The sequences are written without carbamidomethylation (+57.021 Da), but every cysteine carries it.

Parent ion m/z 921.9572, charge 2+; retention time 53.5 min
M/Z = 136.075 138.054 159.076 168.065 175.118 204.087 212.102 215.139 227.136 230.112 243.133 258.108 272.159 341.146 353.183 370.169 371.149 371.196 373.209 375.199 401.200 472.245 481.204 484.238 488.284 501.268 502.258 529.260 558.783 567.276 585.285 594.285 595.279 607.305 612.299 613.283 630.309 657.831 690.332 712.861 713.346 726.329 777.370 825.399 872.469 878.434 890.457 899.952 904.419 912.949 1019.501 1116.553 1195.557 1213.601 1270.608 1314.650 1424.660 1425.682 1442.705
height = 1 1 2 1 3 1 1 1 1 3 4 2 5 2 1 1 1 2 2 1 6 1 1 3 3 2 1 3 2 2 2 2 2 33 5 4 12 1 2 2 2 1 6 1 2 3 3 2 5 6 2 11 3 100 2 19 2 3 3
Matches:
#1 SALEQTPPELSSDIAER, probability 0.99
Molecular formula: C77H127N21O31
Intensity explained: 85%
Cleavages seen: 14 of 16
Measured neutral mass: 1841.900 Da
Order not fixed by the main ion series: S12-D13, A15-E16
Assignments:
175.118,y1
375.199,y3
488.284,y4
690.332,y6
777.370,y7
890.457,y8
1019.501,y9
1116.553,y10
558.783,y10²⁺
1213.601,y11
607.305,y11²⁺
1314.650,y12
657.831,y12²⁺
1442.705,y13
878.434,y16²⁺
159.076,b2
272.159,b3
401.200,b4
529.260,b5
630.309,b6
1425.682,y13-NH3
712.861,y13-H2O²⁺
713.346,y13-NH3²⁺
612.299,b6-H2O
613.283,b6-NH3
373.209,a4
501.268,a5
912.949,p-H2O²⁺
212.102,int(QT-H2O)
215.139,int(LE-CO)
230.112,int(QT)
243.133,int(LE)
258.108,int(EQ)

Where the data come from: The protease here was trypsin. The instrument was LTQ Orbitrap, and the fragmentation method was HCD.